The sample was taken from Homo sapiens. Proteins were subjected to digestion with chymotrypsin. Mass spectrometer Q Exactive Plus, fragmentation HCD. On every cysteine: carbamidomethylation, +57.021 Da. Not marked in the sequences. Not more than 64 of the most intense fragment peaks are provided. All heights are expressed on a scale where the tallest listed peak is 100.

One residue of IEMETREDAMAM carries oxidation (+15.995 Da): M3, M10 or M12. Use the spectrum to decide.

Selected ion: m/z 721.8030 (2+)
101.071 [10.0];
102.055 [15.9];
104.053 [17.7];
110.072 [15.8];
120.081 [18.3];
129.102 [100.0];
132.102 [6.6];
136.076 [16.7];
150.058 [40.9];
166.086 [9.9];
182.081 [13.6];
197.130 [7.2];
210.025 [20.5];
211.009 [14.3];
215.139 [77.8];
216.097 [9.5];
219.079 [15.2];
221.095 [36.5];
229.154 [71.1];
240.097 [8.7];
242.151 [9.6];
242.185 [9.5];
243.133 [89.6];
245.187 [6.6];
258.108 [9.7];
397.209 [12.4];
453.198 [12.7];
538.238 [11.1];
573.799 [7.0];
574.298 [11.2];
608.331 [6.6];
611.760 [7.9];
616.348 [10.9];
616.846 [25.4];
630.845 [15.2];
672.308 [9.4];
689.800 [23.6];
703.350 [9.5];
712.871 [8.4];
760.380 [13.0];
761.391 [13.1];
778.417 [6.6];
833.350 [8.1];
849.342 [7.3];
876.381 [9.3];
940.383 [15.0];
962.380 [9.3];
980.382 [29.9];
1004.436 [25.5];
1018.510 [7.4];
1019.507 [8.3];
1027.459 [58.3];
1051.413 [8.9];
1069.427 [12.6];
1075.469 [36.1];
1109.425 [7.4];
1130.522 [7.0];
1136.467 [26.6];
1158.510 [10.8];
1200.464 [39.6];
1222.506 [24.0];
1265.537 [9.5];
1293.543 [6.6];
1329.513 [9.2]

The ions y1 at 150.058, y2 at 221.095 and b10 at 1222.506 fit M10 and not M12. What is seen for y8 at 940.383, b8 at 1004.436 and b9 at 1075.469 fits M10 and does not fit M3. The modification lies on M10, hence IEMETREDAM[Oxidation]AM.

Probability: 0.99
Explained peaks: immonium E (102.055) | immonium M (104.053) | y1 (150.058) | a2 (215.139) | y2 (221.095) | b2 (243.133) | b9 2+ (538.238) | b10 2+ (611.760) | precursor-CH4SO 2+ (689.800) | y8-CH4SO (876.381) | y8 (940.383) | b8 (1004.436) | y9-H2O (1051.413) | y9 (1069.427) | b9 (1075.469) | y10-CH4SO (1136.467) | b10-CH4SO (1158.510) | y10 (1200.464) | b10 (1222.506) | b11 (1293.543) | y11 (1329.513)